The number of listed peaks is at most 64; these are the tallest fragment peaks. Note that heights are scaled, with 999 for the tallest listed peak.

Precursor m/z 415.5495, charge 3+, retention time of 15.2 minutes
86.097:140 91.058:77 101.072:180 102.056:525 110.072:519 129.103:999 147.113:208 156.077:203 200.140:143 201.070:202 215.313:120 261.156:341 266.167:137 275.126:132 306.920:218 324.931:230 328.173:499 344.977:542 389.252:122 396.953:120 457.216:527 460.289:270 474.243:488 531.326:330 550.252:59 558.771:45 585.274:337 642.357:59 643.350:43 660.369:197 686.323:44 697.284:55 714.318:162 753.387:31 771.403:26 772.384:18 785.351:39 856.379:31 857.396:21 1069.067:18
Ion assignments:
m/z 147.113: y1 +K
m/z 261.156: y2 +N
m/z 389.252: y3 +K
m/z 460.289: y4 +A
m/z 531.326: y5 +A
m/z 266.167: y5(2+)
m/z 660.369: y6 +E
m/z 328.173: b3 +RGN
m/z 457.216: b4 +E
m/z 585.274: b5 +Q
m/z 714.318: b6 +E
m/z 785.351: b7 +A
m/z 129.103: y1-H2O
m/z 642.357: y6-H2O
m/z 771.403: y7-NH3
m/z 156.077: b3-NH3(2+)
m/z 697.284: b6-NH3
m/z 686.323: a6
m/z 200.140: int AK
m/z 101.072: Imm-Q
m/z 102.056: Imm-E
Best candidate: RGNEQEAAKNK, 99%
Elemental formula: C49H85N19O19; Calculated monoisotopic mass: 1243.6269 Da; Bonds covered: 8 of 10; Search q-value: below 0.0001; Stretches of unproven order: R1-N3

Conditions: The specimen is from Mus musculus. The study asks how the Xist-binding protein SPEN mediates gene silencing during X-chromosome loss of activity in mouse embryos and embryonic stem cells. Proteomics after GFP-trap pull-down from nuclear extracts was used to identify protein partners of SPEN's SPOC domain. Sample conditions: material: nuclear extract; extract: GFP-trap immunoprecipitate. Digest: trypsin. MS instrument: Q Exactive HF-X | fragmentation: HCD.